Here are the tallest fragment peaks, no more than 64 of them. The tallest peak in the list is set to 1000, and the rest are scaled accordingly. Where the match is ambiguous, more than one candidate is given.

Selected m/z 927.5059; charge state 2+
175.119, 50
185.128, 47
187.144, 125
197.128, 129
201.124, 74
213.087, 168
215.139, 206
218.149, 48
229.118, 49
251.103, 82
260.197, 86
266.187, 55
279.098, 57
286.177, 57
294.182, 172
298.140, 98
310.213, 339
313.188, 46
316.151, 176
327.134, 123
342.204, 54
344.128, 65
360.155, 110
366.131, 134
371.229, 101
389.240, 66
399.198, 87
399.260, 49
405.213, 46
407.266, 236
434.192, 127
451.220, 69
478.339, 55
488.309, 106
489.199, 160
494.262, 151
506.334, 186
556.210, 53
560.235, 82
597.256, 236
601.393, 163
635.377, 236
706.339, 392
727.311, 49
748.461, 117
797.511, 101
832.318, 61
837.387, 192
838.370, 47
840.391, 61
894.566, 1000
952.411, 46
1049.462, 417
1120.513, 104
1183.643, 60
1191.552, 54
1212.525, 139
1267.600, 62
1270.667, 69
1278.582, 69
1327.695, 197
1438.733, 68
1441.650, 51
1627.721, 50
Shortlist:
1) LTIAQGSC[Carbamidomethyl]EPPVLVELK (prob. 99%)
Mods: carbamidomethylation on C8 | Molecular formula: C82H140N20O26S | Calculated mass: 1852.9968 Da | Error: +0.2 ppm | Matched intensity: 47% | Cleavages seen: 11 of 16 | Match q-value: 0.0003 | Order not fixed by the main ion series: L1-T2, I3-A4, C8-E9, P11-V12, L16-K17
Matched peaks: 187.144 -> a2, 197.128 -> b2-H2O, 215.139 -> b2, 260.197 -> y2, 286.177 -> internal-TIA, 294.182 -> internal-PPV, 310.213 -> b3-H2O, 313.188 -> internal-IAQ, 342.204 -> internal-LVE, 371.229 -> y3-H2O, 389.240 -> y3, 399.260 -> b4, 407.266 -> internal-PPVL, 488.309 -> y4, 506.334 -> internal-PPVLV, 601.393 -> y5, 635.377 -> internal-PPVLVE, 797.511 -> y7, 894.566 -> y8, 1183.643 -> y10, 1270.667 -> y11, 1327.695 -> y12, 1438.733 -> y13-NH3

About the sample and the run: Recorded for this sample: organism: Cuerna striata; material: spermatostyles (pooled from several males); extract: SDS-PAGE gel slice, in-gel tryptic digest; fraction: gel slice 2. Digestion enzyme: trypsin. Acquisition was done on Orbitrap Fusion Lumos.